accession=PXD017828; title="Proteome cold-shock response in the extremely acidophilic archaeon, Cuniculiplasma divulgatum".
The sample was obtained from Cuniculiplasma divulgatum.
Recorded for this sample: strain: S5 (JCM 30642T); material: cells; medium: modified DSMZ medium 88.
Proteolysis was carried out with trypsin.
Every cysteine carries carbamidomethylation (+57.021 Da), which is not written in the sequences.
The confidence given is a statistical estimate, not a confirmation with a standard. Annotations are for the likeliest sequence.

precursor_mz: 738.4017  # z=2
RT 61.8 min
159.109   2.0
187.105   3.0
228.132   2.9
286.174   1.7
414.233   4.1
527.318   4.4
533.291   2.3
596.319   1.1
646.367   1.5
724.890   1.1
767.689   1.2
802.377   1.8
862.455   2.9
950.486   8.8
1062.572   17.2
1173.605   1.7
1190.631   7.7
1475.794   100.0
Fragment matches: b2 at 187.105; b3 at 286.174; b4 at 414.233; b5 at 527.318; y5 at 533.291; y6 at 646.367; y8 at 862.455; y10 at 1062.572; y11-NH3 at 1173.605; y11 at 1190.631; precursor at 1475.794
Peptide: SVVQISSEISDLAK, probability 0.99
Theoretical neutral mass: 1474.7879 Da
Share of listed intensity explained: 89%
Bond coverage: 7 of 13
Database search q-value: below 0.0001
Observed mass: 1474.789 Da
Residues the ladder does not order: S1-V2, S7-E8, S10-K14